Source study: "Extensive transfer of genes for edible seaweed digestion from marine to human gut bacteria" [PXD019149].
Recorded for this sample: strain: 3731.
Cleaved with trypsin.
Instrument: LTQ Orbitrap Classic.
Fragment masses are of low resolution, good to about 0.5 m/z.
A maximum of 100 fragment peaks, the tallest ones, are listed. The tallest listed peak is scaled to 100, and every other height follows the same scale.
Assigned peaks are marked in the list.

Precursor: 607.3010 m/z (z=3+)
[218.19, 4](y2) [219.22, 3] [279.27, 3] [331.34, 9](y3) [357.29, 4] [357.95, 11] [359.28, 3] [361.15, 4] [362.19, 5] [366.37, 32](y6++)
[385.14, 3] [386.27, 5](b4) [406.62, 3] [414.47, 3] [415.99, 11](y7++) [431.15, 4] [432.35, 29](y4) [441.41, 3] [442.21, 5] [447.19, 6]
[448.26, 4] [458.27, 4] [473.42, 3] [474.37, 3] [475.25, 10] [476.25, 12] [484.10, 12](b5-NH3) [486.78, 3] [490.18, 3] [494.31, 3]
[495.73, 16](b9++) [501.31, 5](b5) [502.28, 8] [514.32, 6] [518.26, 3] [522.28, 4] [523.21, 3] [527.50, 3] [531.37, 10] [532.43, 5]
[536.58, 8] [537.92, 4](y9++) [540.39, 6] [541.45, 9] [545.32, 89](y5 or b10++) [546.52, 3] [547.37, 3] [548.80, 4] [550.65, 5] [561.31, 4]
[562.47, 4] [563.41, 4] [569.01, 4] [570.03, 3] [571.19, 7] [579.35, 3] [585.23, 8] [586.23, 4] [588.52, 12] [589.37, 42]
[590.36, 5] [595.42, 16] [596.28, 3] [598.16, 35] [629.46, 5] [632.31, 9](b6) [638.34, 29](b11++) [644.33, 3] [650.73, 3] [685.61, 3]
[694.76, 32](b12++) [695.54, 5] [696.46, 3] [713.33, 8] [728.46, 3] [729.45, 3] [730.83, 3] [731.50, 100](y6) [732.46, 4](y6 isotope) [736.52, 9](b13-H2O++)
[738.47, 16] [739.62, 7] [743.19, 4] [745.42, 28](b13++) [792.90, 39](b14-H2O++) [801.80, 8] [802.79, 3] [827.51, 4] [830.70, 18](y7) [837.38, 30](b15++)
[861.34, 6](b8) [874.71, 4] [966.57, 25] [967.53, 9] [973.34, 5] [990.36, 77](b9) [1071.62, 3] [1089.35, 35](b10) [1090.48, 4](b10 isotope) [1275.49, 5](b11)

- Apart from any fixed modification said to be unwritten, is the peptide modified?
  The answer is no.

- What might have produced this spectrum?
  IGSQDMNDEVWLTLAK (very high, 99%)